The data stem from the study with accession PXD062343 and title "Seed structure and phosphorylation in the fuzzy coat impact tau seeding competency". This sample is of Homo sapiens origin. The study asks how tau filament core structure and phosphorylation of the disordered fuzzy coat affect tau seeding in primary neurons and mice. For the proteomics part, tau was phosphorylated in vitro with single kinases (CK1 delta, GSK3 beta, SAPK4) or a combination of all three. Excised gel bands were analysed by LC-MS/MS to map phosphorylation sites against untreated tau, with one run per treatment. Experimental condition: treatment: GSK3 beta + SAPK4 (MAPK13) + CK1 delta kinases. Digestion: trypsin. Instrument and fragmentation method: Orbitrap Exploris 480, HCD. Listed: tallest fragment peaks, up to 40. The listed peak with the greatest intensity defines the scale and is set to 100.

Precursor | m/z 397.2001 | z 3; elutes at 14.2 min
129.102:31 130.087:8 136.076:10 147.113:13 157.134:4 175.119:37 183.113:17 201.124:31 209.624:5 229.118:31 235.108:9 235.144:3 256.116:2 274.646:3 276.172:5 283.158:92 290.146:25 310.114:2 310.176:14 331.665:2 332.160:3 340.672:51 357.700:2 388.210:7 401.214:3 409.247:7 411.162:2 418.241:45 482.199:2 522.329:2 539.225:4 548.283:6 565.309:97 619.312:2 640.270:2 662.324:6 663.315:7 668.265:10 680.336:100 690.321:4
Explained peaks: {"y1": 147.113, "y2": 310.176, "y3": 409.247, "y4": 522.329, "b4": 411.162, "b5": 482.199, "b6": 668.265, "y1-H2O": 129.102, "y1-NH3": 130.087, "a6": 640.270, "imm. Y": 136.076}
Peptide call: TDHGAE[Carbamidomethyl]IVYK
Confidence in the match: 10%
Competing matches: TD[Carbamidomethyl]HGAEIVYK 10%; TDH[Carbamidomethyl]GAEIVYK 10%
Observed mass: 1188.578 Da